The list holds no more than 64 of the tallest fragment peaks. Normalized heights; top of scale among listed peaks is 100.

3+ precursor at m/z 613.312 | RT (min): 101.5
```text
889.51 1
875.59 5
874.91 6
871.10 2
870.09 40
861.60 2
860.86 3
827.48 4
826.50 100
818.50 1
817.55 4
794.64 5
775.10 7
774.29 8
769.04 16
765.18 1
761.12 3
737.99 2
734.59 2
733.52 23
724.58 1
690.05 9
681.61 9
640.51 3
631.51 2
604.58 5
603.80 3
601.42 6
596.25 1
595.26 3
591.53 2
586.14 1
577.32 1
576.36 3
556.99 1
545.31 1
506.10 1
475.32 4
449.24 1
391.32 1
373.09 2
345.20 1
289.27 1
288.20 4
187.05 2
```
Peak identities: y7^2 at 475.32; y9^2 +SD at 576.36; y10^2 +Q at 640.51; y11^2 +V at 690.05; y12^2 +S at 733.52; y13^2 +A at 769.04; y14^2 +D at 826.50; y15^2 +S at 870.09; b4 at 373.09; b8 at 774.29; y11-NH3^2 at 681.61; y15-H2O^2 at 860.86
Top hit: VSDASVQSDMKLWPFK
Conf.: 0.99
Lower-ranked matches: none in contention
Modified residues: none
Calculated monoisotopic mass: 1836.9080 Da
Share of listed intensity explained: 72%
Neutral mass: 1836.914 Da

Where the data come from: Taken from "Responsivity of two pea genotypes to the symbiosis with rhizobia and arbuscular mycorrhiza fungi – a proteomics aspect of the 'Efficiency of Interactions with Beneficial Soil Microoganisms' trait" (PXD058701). The sample originates from Lathyrus oleraceus. Conditions of this sample: strain: k-3358 (low responsive); material: root; treatment: Rhizobium leguminosarum bv. viciae RCAM 1026 + arbuscular mycorrhizal fungi; time: 4 weeks growth; medium: non-sterile soil. The protease used was trypsin. Mass spectrometer: LTQ Orbitrap. Fragmentation method: CID. Low-resolution MS/MS; allow 0.5 m/z on fragment masses.